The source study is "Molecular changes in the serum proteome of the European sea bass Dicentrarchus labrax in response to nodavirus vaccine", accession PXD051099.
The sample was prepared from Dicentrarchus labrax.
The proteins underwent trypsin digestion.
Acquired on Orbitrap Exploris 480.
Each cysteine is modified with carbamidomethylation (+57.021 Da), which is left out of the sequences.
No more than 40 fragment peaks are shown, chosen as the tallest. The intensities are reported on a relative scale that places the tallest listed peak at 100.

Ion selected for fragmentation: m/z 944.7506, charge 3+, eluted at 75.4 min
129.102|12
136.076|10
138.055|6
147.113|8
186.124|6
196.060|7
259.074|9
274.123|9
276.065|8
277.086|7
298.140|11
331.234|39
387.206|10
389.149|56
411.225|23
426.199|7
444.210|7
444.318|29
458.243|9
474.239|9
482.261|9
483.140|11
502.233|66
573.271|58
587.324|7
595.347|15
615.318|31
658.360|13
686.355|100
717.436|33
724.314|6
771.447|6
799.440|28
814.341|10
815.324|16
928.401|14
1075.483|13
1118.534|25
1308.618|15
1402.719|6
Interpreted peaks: 502.233 -> y8-H2O++, 1118.534 -> y9, 129.102 -> y1-H2O, 136.076 -> immonium Y, 259.074 -> b2-H2O, 147.113 -> y1, 277.086 -> b2, 1402.719 -> y12
Candidates, best first: {"EM(ox)YCDETGEWIGKVPICQAIECK": 0.60, "other": 0.40}